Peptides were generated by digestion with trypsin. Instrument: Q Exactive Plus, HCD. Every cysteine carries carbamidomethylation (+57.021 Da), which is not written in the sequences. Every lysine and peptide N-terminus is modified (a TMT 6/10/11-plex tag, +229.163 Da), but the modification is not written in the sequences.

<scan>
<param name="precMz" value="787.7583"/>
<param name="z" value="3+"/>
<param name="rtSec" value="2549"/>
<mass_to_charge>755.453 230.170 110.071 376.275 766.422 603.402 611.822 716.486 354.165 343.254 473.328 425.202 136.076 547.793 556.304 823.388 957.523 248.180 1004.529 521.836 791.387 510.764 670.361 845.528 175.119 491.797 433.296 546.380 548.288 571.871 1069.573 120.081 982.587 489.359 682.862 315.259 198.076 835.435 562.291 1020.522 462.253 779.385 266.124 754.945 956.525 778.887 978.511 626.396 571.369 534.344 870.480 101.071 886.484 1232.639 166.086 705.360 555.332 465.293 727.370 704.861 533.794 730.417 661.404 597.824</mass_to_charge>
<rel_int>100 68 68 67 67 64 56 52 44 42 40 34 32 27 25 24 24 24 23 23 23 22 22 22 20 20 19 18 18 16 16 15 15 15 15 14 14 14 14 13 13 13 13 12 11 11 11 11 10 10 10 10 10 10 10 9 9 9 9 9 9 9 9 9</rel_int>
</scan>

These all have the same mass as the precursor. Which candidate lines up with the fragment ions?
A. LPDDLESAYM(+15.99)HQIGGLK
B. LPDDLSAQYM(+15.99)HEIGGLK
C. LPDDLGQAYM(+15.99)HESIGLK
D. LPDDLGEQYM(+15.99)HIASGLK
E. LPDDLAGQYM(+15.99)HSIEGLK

Choose B, LPDDLSAQYM(+15.99)HEIGGLK. Per candidate, the matched b and y ions number 9 for A, 15 for B, 6 for C, 6 for D and 6 for E.

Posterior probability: 0.99
Peak labels:
101.07 → Imm-Q
110.07 → Imm-H
136.08 → Imm-Y
230.17 → tag ion
315.26 → a(1)
343.25 → b(1)
376.28 → y(1)
489.36 → y(2)
491.80 → y(7)^2
546.38 → y(3)
555.33 → b(3)
556.30 → y(8)-18^2
603.40 → y(4)
670.36 → b(4)
716.49 → y(5)
766.42 → prec-64^3
823.39 → b(12)^2
845.53 → y(6)
870.48 → b(6)
982.59 → y(7)
1069.57 → b(8)
1232.64 → b(9)